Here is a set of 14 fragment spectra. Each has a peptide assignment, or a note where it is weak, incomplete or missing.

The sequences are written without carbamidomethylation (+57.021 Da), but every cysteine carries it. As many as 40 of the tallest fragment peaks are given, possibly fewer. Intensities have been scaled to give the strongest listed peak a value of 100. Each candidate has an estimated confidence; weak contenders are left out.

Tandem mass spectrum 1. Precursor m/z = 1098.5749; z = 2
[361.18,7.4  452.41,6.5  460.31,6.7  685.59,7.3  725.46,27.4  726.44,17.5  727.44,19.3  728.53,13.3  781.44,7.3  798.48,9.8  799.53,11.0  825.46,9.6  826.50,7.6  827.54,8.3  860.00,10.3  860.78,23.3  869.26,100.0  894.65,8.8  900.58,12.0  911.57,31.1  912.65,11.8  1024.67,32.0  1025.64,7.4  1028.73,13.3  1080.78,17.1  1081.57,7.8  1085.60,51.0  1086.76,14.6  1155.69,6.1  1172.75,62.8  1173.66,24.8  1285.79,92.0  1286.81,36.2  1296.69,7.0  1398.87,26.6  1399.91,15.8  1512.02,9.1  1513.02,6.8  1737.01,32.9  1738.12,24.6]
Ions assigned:
685.59	y7
799.53	y8
900.58	y9
1028.73	y10
1085.60	y11
1172.75	y12
1285.79	y13
1398.87	y14
1512.02	y15
1737.01	y17
869.26	y17²⁺
361.18	b3
460.31	b4
798.48	b7
911.57	b8
1024.67	b9
1296.69	b12
1155.69	y12-NH3
860.00	y17-H2O²⁺
781.44	b7-NH3
894.65	b8-NH3
912.65	b8 M+1
1025.64	b9 M+1
1086.76	y11 M+1
1173.66	y12 M+1
1286.81	y13 M+1
1399.91	y14 M+1
1513.02	y15 M+1
1738.12	y17 M+1
Suggested sequence: MDNVPQLILSGQTNSTALGTK(+8), secure, 99%
Mass error: +0.2 ppm | Protein: Pyruvate oxidase (poxB, A0A0H3KIX5) | Taxon: Staphylococcus aureus | Order taken from the database: M1-N3, P5-Q6, S15-K21

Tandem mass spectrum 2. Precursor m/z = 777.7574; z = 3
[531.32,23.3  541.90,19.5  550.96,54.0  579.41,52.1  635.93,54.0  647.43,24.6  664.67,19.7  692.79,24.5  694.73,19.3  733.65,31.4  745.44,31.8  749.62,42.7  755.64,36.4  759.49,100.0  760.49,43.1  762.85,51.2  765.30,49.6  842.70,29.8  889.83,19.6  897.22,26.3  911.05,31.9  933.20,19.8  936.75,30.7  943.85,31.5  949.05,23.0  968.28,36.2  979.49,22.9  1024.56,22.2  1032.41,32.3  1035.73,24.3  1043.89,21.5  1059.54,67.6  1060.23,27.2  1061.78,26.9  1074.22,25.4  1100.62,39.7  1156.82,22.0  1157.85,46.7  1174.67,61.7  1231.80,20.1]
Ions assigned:
1100.62	y9
550.96	y9²⁺
1157.85	y10
635.93	y11²⁺
692.79	y12²⁺
749.62	y14²⁺
733.65	b7
1061.78	b11
531.32	b11²⁺
1174.67	b12
1231.80	b13
968.28	b19²⁺
1024.56	b20²⁺
1156.82	b12-H2O
1074.22	y20²⁺ or b21²⁺
Suggested sequence: LAFISNSTGGILGPQDSYLLVR(+10), probable, 90%
Mass error: -0.3 ppm | Protein: Cystathionine gamma-synthase (metB, A0A0H3K724) | Taxon: Staphylococcus aureus | Order taken from the database: L1-S7, P14-L19, V21-R22

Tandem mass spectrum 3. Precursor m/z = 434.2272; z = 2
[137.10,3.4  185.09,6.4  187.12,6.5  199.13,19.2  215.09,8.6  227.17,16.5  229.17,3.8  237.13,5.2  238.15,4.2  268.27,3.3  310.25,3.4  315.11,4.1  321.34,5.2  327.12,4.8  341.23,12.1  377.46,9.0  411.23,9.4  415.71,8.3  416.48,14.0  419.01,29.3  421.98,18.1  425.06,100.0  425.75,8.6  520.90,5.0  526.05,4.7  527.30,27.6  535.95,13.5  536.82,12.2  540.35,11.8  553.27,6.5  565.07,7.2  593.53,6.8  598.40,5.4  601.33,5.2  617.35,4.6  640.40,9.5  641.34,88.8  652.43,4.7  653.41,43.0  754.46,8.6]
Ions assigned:
315.11	y2
527.30	y4
641.34	y5
321.34	y5²⁺
754.46	y6
227.17	b2
341.23	b3
553.27	b5
137.10	y1-H2O
199.13	a2
425.06	precursor-H2O²⁺
Suggested sequence: LINPDCK(+8), probable, 95%
Mass error: -1.5 ppm | Protein: HesA/MoeB(Molybdopterin biosynthesis)/ThiF family protein (NWMN_1530, A0A0H3K8V9) | Taxon: Staphylococcus aureus | Order taken from the database: P4-D5, C6-K7

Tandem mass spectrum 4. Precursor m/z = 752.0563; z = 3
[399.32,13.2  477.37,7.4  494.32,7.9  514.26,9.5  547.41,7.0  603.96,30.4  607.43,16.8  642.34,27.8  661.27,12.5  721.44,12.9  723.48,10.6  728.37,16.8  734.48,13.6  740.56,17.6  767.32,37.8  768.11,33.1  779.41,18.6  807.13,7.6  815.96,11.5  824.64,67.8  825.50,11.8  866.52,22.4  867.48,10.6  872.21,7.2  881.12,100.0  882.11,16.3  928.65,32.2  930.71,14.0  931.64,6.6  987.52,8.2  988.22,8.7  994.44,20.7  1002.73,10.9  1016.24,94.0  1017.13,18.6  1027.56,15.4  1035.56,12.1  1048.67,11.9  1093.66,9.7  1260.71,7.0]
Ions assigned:
399.32	y3
514.26	y4
642.34	y6
779.41	y7
866.52	y8
994.44	y9
1093.66	y10
547.41	y10²⁺
603.96	y11²⁺
661.27	y12²⁺
767.32	y14²⁺
824.64	y15²⁺
881.12	y16²⁺
930.71	y17²⁺
987.52	y18²⁺
1016.24	y19²⁺
723.48	y20³⁺
494.32	b5
607.43	b6
721.44	b7
1048.67	b10
1260.71	b12
807.13	b15²⁺
928.65	b18²⁺
1035.56	b20²⁺
872.21	y16-H2O²⁺
477.37	b5-NH3
867.48	y8 M+1
Suggested sequence: SK(+8)GNVINPDDIVQSHGADTLR(+10), secure, 99%
Mass error: +0.1 ppm | Protein: Leucine--tRNA ligase (leuS, A6QHU1) | Taxon: Staphylococcus aureus | Order taken from the database: P8-D9, G16-A17, T19-L20

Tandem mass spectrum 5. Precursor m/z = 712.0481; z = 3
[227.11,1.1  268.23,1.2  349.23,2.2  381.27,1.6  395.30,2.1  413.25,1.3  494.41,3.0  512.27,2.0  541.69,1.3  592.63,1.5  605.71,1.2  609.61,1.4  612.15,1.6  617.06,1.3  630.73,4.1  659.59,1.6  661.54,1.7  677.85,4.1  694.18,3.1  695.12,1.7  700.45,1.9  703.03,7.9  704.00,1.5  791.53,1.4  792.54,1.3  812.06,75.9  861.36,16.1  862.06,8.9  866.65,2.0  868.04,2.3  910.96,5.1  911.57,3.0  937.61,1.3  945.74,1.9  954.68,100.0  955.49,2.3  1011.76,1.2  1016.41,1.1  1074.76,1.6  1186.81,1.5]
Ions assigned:
812.06	y14²⁺
861.36	y15²⁺
910.96	y16²⁺
954.68	y17²⁺
395.30	b4-H2O
494.41	b5-H2O
Suggested sequence: LISVVPSIDTGVCDQQTR(+10)K(+8), probable, 90%
Mass error: +0.3 ppm | Protein: Thiol peroxidase (tpx, P66954) | Taxon: Staphylococcus aureus | Order taken from the database: P6-K19

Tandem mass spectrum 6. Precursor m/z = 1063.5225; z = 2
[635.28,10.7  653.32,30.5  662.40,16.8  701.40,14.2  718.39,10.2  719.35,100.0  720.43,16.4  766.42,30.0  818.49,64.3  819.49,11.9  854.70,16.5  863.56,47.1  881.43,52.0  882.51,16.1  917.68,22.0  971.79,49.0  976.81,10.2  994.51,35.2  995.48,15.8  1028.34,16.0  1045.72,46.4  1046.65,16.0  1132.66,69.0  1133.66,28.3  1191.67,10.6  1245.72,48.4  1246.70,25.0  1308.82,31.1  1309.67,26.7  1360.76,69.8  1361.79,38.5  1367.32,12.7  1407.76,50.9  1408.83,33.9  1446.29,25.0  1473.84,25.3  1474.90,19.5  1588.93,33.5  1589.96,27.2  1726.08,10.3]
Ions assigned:
662.40	y6
719.35	y7
818.49	y8
917.68	y9
1045.72	y10
1132.66	y11
1245.72	y12
1360.76	y13
1473.84	y14
1588.93	y15
1726.08	y16
653.32	b6
766.42	b7
881.43	b8
994.51	b9
1308.82	b12
1407.76	b13
701.40	y7-H2O
854.70	y16-H2O²⁺
635.28	b6-H2O
1191.67	b11-H2O
863.56	y16²⁺ or b8-H2O
971.79	y18²⁺ or b19²⁺
720.43	y7 M+1
819.49	y8 M+1
882.51	b8 M+1
995.48	b9 M+1
1046.65	y10 M+1
1133.66	y11 M+1
1246.70	y12 M+1
1309.67	b12 M+1
1361.79	y13 M+1
1408.83	b13 M+1
1474.90	y14 M+1
1589.96	y15 M+1
Suggested sequence: LASEHDIDLSQVVGSGFEGR(+10), secure, 99%
Mass error: -0.5 ppm | Protein: Dihydrolipoamide acetyltransferase component of pyruvate dehydrogenase complex (NWMN_1421, A0A0H3K8P0) | Taxon: Staphylococcus aureus | Order taken from the database: L1-E4, S15-R20

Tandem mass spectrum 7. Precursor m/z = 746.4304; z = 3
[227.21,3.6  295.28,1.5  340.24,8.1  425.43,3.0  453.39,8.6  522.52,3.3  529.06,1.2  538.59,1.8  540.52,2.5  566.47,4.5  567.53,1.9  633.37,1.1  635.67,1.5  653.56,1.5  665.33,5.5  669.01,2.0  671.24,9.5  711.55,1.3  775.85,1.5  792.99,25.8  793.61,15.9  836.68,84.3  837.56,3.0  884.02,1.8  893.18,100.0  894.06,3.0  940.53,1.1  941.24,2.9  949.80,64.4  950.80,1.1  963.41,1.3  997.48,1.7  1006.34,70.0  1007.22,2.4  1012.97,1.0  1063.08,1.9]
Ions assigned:
792.99	y15²⁺
836.68	y16²⁺
893.18	y17²⁺
949.80	y18²⁺
1006.34	y19²⁺
671.24	y19³⁺
227.21	b2
340.24	b3
453.39	b4
566.47	b5
425.43	a4
567.53	b5 M+1
Suggested sequence: LLIILSPSGAYYGGETLK(+8)PTK(+8), probable, 90%
Mass error: +0.2 ppm | Protein: Probable branched-chain-amino-acid aminotransferase (ilvE, P63512) | Taxon: Staphylococcus aureus | Order taken from the database: P7-K21

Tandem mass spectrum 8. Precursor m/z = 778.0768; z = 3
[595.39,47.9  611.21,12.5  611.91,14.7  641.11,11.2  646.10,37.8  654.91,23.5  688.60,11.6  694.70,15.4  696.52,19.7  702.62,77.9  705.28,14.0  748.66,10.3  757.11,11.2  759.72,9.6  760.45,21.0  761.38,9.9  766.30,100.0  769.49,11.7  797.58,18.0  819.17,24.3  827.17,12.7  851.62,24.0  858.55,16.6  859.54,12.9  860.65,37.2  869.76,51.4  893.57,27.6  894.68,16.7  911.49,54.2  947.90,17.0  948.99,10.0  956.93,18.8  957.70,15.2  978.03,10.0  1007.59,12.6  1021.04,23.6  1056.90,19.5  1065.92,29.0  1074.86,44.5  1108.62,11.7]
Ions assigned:
595.39	y5
696.52	y6
797.58	y7
911.49	y8
851.62	b7
1108.62	b10
654.91	b12²⁺
819.17	b15²⁺
869.76	b16²⁺
1074.86	b20²⁺
893.57	y8-H2O
646.10	b12-H2O²⁺
702.62	b13-H2O²⁺
860.65	b16-H2O²⁺
894.68	y8-H2O M+1
Suggested sequence: HFNIPIEAEGLSINTTPEAIR(+10), secure, 99%
Mass error: -0.5 ppm | Protein: 3-phosphoshikimate 1-carboxyvinyltransferase (aroA, A6QH15) | Taxon: Staphylococcus aureus | Order taken from the database: H1-E7, A8-G10, L11-S12, P17-I20

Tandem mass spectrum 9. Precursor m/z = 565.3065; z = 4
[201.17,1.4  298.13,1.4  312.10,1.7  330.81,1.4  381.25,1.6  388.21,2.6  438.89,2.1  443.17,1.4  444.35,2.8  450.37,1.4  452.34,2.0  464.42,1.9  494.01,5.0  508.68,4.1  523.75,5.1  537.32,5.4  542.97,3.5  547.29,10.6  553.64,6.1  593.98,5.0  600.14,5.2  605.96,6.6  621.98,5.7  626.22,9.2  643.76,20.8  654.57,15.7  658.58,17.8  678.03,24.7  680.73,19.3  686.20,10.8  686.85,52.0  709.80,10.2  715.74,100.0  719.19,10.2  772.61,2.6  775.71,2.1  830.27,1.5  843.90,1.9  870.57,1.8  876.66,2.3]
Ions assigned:
388.21	y3
876.66	y7
438.89	y7²⁺
523.75	y9²⁺
643.76	y16³⁺
686.85	y17³⁺
715.74	y18³⁺
626.22	b11-H2O²⁺
Suggested sequence: ISEIEK(+8)MEEDGLFEVLPK(+8)K(+8), secure, 99%
Mass error: -0.4 ppm | Protein: Small ribosomal subunit protein uS2 (rpsB, A6QGF6) | Taxon: Staphylococcus aureus | Order taken from the database: I4-D10, G11-L12, F13-L16, P17-K19

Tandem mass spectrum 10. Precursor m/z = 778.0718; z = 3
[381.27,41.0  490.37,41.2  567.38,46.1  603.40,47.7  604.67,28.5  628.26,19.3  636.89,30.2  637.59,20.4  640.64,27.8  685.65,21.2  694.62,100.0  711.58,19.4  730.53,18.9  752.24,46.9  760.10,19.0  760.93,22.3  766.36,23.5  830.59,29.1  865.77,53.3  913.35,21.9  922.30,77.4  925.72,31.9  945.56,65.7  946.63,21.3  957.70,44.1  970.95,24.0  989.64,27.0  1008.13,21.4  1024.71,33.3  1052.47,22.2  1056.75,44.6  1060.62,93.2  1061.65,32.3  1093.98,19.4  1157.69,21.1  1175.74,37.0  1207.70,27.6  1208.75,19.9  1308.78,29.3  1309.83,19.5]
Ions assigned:
490.37	y5
603.40	y6
830.59	y9
945.56	y10
1060.62	y11
1207.70	y12
604.67	y12²⁺
1308.78	y13
760.93	y15²⁺
711.58	b6
925.72	b8
1024.71	b9
636.89	b11²⁺
694.62	b12²⁺
752.24	b13²⁺
865.77	b16²⁺
922.30	b17²⁺
1008.13	b19²⁺
913.35	b17-H2O²⁺
1093.98	b21²⁺ or y21-H2O²⁺
946.63	y10 M+1
1061.65	y11 M+1
1208.75	y12 M+1
1309.83	y13 M+1
Suggested sequence: KLKPEDTIVTFDN(deam)GGIIGDGNK, secure, 98%
Mass error: -1.0 ppm | Protein: DAHP synthetase-chorismate mutase (NWMN_1630, A0A0H3K927) | Taxon: Staphylococcus aureus | Order taken from the database: K1-D6, G14-I16, G18-D19, G20-K22

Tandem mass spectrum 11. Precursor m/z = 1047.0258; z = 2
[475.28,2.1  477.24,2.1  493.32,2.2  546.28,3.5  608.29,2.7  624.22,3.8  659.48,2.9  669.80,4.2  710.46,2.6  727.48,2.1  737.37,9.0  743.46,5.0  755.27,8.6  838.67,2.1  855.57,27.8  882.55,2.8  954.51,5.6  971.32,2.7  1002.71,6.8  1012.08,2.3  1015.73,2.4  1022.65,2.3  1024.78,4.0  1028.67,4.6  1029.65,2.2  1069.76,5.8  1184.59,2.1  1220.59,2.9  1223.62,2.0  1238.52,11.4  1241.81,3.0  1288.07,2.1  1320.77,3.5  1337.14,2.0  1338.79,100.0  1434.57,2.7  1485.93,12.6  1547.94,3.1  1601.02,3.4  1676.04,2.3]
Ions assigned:
546.28	y6
659.48	y7
855.57	y9
954.51	y10
1069.76	y11
1184.59	y12
1241.81	y13
1338.79	y14
1485.93	y15
743.46	y15²⁺
882.55	y17²⁺
493.32	b4
608.29	b5
755.27	b6
1238.52	b11
1434.57	b13
1547.94	b14
1676.04	b16
838.67	y9-NH3
1223.62	y13-H2O
1320.77	y14-H2O
737.37	b6-H2O
1220.59	b11-H2O
727.48	a6
Suggested sequence: LSEYDFPGDDVPVIAGSALK, secure, 99%
Mass error: +0.3 ppm | Protein: Elongation factor Tu (tuf, A6QEK0) | Taxon: Staphylococcus aureus | Order taken from the database: L1-E3, P12-V13, A15-G16, S17-K20

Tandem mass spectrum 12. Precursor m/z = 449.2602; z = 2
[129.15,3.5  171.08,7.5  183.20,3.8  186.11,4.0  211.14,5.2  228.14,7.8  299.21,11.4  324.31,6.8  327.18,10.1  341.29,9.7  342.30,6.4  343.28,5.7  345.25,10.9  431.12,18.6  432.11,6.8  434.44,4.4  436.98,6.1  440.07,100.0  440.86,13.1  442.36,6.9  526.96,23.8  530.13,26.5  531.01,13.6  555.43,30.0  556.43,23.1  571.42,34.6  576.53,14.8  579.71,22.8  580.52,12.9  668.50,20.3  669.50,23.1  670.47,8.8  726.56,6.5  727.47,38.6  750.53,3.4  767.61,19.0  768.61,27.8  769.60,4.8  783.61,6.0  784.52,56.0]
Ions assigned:
343.28	y3
442.36	y4
571.42	y5
670.47	y6
727.47	y7
784.52	y8
171.08	b2
228.14	b3
327.18	b4
555.43	b6
211.14	b3-NH3
440.07	precursor-H2O²⁺
Suggested sequence: IGGVEVSTK(+8), secure, 99%
Mass error: +0.0 ppm | Protein: UDP-N-acetylenolpyruvoylglucosamine reductase (murB, A6QF47) | Taxon: Staphylococcus aureus | Order taken from the database: S7-K9

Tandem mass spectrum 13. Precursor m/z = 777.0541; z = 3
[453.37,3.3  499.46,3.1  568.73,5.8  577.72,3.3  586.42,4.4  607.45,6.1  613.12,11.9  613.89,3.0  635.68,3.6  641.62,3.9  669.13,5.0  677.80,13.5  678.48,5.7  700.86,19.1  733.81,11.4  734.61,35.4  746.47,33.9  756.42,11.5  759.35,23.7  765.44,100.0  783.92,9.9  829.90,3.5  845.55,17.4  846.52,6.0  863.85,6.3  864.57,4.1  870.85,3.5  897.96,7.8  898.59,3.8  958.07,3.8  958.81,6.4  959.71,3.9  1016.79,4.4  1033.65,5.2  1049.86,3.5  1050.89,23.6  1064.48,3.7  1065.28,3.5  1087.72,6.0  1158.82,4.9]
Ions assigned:
499.46	y4
746.47	y6
845.55	y7
1087.72	y9
1158.82	y10
1050.89	y18²⁺
700.86	y18³⁺
1016.79	b18²⁺
756.42	b7-NH3
613.12	b11-H2O²⁺
734.61	y19³⁺ or b13-NH3²⁺
846.52	y7 M+1
Suggested sequence: QTPAHHTDK(+8)FAELVCSNSLR(+10), secure, 99%
Mass error: +0.2 ppm | Protein: Methylenetetrahydrofolate--tRNA-(uracil-5-)-methyltransferase TrmFO (trmFO, A6QGF1) | Taxon: Staphylococcus aureus | Order taken from the database: Q1-T2, P3-F10, E12-L13, C15-S16, N17-S18, L19-R20

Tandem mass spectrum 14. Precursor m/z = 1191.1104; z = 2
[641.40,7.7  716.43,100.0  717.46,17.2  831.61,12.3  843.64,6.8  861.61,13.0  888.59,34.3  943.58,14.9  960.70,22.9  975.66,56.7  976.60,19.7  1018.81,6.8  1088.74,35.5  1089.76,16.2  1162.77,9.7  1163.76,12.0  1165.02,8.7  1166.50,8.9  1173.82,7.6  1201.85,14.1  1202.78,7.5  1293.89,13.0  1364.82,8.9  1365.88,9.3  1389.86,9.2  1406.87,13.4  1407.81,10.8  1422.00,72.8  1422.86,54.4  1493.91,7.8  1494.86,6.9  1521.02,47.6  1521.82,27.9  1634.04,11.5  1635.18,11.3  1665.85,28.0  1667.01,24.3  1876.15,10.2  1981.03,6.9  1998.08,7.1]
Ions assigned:
716.43	y6
831.61	y7
888.59	y8
975.66	y9
1088.74	y10
1201.85	y11
1364.82	y12
1422.00	y13
1521.02	y14
1634.04	y15
1876.15	y17
861.61	b8
960.70	b9
1293.89	b12
1406.87	b13
1493.91	b14
1665.85	b16
843.64	b8-H2O
943.58	b9-NH3
1163.76	b11-NH3
1389.86	b13-NH3
1162.77	y21²⁺ or b11-H2O
717.46	y6 M+1
976.60	y9 M+1
1089.76	y10 M+1
1202.78	y11 M+1
1365.88	y12 M+1
1407.81	b13 M+1
1422.86	y13 M+1
1494.86	b14 M+1
1635.18	y15 M+1
1667.01	b16 M+1
Suggested sequence: GYN(deam)AVNQIVGYLLSGDPAYIPR, favoured, 65%; GYNAVN(deam)QIVGYLLSGDPAYIPR, outside chance, 25%; GYNAVNQ(deam)IVGYLLSGDPAYIPR, outside chance, 5%
The fragments leave the site open.
Protein: UPF0297 protein NWMN_1518 (NWMN_1518, A6QHF8) | Taxon: Staphylococcus aureus

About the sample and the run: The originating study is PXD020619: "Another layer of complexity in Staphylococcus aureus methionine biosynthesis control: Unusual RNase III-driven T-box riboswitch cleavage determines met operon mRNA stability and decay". Organism(s): Staphylococcus aureus subsp. aureus str. Newman. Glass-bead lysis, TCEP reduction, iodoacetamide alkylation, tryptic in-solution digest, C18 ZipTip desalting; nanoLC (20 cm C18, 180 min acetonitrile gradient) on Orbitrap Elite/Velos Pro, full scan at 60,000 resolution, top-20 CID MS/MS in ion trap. Proteins were digested with trypsin. Fragments were measured at unit resolution, so match them within 0.5 m/z.